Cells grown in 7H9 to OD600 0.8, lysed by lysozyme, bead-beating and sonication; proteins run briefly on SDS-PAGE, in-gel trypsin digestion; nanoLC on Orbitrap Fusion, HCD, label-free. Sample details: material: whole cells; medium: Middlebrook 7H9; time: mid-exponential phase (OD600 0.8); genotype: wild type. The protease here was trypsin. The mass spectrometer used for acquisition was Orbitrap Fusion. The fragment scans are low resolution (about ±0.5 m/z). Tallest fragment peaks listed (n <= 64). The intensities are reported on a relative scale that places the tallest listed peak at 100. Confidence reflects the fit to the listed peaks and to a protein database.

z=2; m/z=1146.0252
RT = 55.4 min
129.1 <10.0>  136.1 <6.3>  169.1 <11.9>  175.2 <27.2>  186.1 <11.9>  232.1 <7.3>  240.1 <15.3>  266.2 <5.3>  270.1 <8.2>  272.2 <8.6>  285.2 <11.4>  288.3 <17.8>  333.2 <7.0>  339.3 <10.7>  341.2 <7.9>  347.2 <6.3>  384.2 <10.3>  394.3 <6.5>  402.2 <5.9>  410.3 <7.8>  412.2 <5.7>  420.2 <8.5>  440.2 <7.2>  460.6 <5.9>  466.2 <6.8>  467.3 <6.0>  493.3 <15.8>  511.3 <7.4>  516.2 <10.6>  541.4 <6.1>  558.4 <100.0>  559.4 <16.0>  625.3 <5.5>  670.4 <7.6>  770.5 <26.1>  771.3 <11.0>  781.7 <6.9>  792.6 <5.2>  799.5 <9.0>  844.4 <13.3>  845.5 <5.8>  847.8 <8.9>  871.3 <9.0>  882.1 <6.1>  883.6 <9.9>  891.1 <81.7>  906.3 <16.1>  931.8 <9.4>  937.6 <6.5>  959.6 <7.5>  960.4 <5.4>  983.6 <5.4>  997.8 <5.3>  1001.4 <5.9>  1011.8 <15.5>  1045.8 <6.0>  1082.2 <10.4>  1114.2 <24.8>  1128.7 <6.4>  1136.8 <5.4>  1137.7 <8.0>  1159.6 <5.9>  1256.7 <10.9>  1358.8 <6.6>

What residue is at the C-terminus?
It is arginine (R).

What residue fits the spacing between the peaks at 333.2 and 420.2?
The distance between the peaks is 87.0, which fits the residue mass of serine (S), 87.0.

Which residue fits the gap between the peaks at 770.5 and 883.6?
It works out to 113.1, which fits leucine or isoleucine (L/I) (residue mass 113.1).

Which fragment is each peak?
mz,ion
175.2,y1
347.2,y3
558.4,y5
770.5,y7
883.6,y8
333.2,b3
420.2,b4
670.4,b6
799.5,b7
1001.4,b9
541.4,y5-NH3
402.2,b4-H2O
516.2,b5-NH3
983.6,b9-H2O
559.4,y5 M+1
771.3,y7 M+1

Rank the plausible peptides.
* GFQSIHESDM[Oxidation]M[Oxidation]LLPDPNTAR 99%

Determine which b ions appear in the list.
b3, b4, b6, b7 and b9.

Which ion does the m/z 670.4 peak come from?
m/z 670.4 is labelled b6, which refers to the first 6 residues (GFQSIH), charge 1+.

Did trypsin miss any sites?
None were missed.

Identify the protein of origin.
Glutamine synthetase (glnA, A0R079), residues 60 to 79.